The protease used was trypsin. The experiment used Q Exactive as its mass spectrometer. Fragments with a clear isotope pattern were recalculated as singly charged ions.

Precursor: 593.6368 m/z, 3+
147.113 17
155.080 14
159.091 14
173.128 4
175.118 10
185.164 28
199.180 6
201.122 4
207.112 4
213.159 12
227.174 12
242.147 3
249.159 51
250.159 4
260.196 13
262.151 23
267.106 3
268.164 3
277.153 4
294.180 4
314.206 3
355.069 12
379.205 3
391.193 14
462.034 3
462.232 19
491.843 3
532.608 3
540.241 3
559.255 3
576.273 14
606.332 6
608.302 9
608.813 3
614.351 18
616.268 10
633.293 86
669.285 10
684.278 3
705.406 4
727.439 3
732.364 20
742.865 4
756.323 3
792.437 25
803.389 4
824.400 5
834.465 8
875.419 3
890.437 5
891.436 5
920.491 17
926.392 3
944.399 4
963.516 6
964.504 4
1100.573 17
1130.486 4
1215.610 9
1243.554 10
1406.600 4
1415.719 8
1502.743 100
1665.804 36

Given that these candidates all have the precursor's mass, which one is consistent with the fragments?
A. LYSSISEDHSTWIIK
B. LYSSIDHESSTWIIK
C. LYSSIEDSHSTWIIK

Select B (LYSSIDHESSTWIIK).

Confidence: almost certain
Annotated peaks: 147.113 -> y1; 260.196 -> y2; 834.465 -> y7; 963.516 -> y8; 1100.573 -> y9; 1215.610 -> y10; 608.302 -> y10++; 1415.719 -> y12; 1502.743 -> y13; 1665.804 -> y14; 277.153 -> b2; 1406.600 -> b12; 742.865 -> y13-H2O++; 824.400 -> y14-H2O++; 249.159 -> a2; 159.091 -> imm. W